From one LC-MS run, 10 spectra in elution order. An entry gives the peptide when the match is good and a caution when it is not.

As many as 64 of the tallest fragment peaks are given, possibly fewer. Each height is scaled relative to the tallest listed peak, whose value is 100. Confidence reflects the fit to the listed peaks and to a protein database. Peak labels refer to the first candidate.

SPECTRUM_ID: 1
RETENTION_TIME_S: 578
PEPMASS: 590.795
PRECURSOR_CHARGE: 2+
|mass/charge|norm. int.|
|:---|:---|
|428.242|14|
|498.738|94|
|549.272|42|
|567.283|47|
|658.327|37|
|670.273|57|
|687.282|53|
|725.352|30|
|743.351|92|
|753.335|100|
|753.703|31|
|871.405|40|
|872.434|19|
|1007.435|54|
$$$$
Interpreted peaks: b4+ (428.242), y8++ (498.738), y4-H2O+ (549.272), y4+ (567.283), b7-H2O+ (725.352), b7+ (743.351), y6+ (753.335), b8+ (871.405)
Proposed sequence: ALDKADEQYK (confidence 0.99)

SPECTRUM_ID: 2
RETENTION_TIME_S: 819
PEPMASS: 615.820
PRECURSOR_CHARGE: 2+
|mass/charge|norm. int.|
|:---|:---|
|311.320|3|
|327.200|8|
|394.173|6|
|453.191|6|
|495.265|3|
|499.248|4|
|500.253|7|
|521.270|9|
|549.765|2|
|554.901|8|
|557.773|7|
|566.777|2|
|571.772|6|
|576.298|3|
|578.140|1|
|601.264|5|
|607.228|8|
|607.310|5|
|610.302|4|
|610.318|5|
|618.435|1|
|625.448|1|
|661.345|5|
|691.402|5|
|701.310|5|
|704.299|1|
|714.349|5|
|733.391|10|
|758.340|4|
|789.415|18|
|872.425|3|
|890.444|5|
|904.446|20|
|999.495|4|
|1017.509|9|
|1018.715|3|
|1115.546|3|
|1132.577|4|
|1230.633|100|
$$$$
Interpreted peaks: b3+ (327.200), b5+ (499.248), y10-H2O++ (500.253), y11-NH3++ (557.773), y5+ (576.298), precursor-NH3++ (607.310), y8+ (789.415), y9+ (904.446), y10-H2O+ (999.495), y10+ (1017.509), precursor+ (1230.633)
Proposed sequence: VNIDGGVDKEGK (confidence 0.90)

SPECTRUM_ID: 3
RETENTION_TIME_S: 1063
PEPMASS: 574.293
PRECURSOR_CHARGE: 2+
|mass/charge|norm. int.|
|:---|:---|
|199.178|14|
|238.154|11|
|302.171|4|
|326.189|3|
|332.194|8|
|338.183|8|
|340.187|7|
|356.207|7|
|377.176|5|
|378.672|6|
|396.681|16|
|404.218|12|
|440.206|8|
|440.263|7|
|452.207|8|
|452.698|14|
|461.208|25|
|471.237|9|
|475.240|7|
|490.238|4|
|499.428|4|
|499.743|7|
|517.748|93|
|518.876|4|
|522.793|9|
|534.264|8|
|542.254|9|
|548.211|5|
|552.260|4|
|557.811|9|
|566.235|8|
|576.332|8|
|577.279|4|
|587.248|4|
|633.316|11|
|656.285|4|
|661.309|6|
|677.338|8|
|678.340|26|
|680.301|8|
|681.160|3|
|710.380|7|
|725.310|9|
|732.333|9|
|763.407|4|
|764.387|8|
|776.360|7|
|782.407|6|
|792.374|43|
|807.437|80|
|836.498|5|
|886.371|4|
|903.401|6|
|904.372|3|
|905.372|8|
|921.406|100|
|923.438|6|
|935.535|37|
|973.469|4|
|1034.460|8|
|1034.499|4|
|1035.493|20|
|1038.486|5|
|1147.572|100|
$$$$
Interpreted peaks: a2+ (199.178), y2+ (338.183), y6++ (396.681), y7-H2O++ (452.207), y7-NH3++ (452.698), y7++ (461.208), b4+ (471.237), y3+ (475.240), y8++ (517.748), y5+ (677.338), y6+ (792.374), y7-H2O+ (903.401), y7-NH3+ (904.372), y7+ (921.406), b8+ (973.469), y8+ (1034.499), precursor+ (1147.572)
Proposed sequence: ILEDTTHYR (confidence 0.99)

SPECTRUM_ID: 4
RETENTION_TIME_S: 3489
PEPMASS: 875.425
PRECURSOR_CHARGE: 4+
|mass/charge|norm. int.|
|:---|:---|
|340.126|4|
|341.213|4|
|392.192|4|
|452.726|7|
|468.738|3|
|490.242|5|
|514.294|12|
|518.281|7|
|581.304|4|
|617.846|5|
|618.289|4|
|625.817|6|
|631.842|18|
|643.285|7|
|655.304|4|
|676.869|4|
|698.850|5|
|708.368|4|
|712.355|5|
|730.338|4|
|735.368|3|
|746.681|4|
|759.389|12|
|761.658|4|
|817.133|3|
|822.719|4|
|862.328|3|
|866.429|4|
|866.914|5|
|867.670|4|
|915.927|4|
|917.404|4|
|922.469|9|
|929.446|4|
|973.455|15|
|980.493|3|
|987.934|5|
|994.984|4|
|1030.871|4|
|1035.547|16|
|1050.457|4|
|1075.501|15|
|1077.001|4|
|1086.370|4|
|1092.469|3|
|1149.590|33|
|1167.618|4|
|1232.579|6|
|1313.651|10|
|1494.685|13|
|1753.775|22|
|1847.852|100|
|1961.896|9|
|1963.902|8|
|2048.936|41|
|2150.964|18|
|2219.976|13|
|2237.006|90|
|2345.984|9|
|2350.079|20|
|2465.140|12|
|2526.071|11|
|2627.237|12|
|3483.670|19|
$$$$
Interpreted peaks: b9-H2O++ (452.726), b5+ (514.294), y4+ (518.281), b12++ (631.842), b8+ (759.389), b17-NH3++ (866.429), y15-H2O++ (866.914), y16-NH3++ (915.927), b9+ (922.469), b10+ (1035.547), y19++ (1075.501), b11+ (1149.590), y22++ (1232.579), y12+ (1494.685), y16+ (1847.852), y17+ (1961.896), y18+ (2048.936), y20-NH3+ (2219.976), y20+ (2237.006), y21+ (2350.079)
Proposed sequence: TKNAVSASYLNISTSNPGQAPMHYGYVEYAHK (confidence 0.90)

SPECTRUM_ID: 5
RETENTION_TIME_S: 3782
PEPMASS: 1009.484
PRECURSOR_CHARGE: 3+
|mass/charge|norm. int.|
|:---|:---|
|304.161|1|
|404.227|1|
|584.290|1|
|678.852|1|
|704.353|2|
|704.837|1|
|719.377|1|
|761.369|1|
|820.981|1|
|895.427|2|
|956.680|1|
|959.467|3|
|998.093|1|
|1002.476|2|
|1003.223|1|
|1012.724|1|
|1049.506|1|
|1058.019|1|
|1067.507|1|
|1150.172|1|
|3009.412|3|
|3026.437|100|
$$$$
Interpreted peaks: y2+ (304.161), b12++ (704.353), b13++ (761.369), y7+ (895.427), b17++ (1002.476), precursor+ (3026.437)
Proposed sequence: APEQKPHVYDIENFTFSQSYNQVER (confidence 0.60)

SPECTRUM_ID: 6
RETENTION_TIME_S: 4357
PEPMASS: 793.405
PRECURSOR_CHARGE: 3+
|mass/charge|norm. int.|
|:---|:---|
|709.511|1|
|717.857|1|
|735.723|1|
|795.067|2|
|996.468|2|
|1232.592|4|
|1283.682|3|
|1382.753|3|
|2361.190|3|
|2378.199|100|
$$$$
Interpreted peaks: y8+ (996.468), y10+ (1232.592), b11+ (1283.682), b12+ (1382.753), precursor+ (2378.199)
Proposed sequence: VVRDDIFTSIHVDDYSLEVR (confidence 0.60)

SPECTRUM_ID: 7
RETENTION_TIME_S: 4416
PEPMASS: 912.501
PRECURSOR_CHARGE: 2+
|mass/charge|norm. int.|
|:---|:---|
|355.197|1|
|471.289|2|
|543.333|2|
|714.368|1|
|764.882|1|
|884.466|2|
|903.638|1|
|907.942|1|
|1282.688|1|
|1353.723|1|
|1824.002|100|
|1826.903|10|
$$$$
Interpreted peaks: y4+ (471.289), y7+ (714.368), b9+ (884.466), b13+ (1282.688), b14+ (1353.723), precursor+ (1824.002)
Proposed sequence: KAGDWGGLVILGDAPINK (confidence 0.60)

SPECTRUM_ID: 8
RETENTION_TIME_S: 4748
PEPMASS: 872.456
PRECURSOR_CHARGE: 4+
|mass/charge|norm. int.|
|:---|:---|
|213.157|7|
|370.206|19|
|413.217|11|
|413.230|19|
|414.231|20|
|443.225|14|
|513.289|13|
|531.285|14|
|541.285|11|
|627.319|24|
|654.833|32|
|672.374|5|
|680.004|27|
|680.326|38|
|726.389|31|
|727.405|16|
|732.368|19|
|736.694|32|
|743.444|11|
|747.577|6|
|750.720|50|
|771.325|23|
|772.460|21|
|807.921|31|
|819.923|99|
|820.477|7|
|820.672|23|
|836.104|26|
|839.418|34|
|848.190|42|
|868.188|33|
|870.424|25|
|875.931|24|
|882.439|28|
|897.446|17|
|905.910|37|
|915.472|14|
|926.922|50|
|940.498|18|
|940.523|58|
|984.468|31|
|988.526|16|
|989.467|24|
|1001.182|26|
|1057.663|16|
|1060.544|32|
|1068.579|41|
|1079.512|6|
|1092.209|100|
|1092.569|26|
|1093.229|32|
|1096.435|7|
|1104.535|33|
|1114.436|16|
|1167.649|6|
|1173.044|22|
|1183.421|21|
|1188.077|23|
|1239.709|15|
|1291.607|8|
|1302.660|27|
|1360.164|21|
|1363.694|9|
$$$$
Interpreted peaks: b2+ (213.157), internal NLAA (370.206), y3+ (413.230), y5+ (627.319), b6+ (672.374), y6+ (726.389), precursor-NH3++++ (868.188), y8+ (940.523), y9+ (1068.579), y28+++ (1092.209), y10+ (1167.649)
Proposed sequence: VLPNTFVDYIENPREYNLAAVQTIVDVHTR (confidence 0.90)

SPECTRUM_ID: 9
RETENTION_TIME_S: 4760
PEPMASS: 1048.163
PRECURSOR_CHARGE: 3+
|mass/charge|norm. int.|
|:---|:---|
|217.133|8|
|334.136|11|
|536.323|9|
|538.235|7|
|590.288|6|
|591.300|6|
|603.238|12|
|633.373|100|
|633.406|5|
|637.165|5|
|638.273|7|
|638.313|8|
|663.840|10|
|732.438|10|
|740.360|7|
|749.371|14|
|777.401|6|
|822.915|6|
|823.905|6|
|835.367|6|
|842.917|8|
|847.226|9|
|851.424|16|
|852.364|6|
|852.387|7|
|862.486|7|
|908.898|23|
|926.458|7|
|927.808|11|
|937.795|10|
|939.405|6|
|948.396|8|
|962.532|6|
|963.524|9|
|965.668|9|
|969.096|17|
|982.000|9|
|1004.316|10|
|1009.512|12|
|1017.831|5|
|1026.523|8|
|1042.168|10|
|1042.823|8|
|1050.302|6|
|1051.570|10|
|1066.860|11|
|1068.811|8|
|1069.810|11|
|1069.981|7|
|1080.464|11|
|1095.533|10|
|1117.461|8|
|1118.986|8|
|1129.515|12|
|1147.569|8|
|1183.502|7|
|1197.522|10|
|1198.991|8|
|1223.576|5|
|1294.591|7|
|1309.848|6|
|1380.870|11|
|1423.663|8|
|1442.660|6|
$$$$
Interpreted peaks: b3-H2O+ (334.136), y4+ (536.323), y5+ (633.373), y11++ (663.840), y6+ (732.438), y13-H2O++ (740.360), y13++ (749.371), y14++ (822.915), y15-NH3++ (842.917), y15++ (851.424), b8+ (852.364), b9-H2O+ (948.396), y8+ (962.532), precursor-H2O+++ (1042.168), b10+ (1080.464), b12+ (1294.591), b13-H2O+ (1423.663)
Proposed sequence: STYGQESVNNTIFGFNGNYSTEVPFLTR (confidence 0.90)

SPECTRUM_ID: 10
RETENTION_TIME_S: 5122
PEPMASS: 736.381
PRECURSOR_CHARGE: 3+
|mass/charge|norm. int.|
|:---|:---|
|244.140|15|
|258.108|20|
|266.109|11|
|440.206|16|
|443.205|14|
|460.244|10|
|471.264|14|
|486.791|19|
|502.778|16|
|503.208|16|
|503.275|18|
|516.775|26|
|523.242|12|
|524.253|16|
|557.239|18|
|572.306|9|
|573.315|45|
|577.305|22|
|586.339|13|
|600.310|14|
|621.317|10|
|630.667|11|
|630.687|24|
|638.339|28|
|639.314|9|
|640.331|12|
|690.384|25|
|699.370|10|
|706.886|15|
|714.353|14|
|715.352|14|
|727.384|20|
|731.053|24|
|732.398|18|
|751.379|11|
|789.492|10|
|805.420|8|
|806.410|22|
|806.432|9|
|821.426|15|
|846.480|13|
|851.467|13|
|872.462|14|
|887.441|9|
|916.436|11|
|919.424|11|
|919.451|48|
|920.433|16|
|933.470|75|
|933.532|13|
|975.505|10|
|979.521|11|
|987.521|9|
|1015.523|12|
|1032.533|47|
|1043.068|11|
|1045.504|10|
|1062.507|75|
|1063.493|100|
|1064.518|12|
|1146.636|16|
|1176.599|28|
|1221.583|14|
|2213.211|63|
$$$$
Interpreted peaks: b9++ (516.775), y9-NH3++ (523.242), b10++ (573.315), y5+ (577.305), b6-NH3+ (640.331), y6+ (690.384), y7+ (805.420), b15++ (872.462), y8-NH3+ (916.436), b8+ (919.451), y8+ (933.470), b9-NH3+ (1015.523), b9+ (1032.533), y9-NH3+ (1045.504), y9+ (1062.507)
Proposed sequence: NSVKEVFDLIEQDIIEGMK (confidence 0.90)

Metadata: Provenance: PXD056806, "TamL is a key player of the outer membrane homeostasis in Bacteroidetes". Origin (species): Flavobacterium johnsoniae. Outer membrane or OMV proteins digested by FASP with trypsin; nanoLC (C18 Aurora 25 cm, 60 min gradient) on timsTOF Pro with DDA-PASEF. Experimental condition: medium: CYE medium. Peptides were generated by digestion with trypsin. The instrument was timsTOF Pro.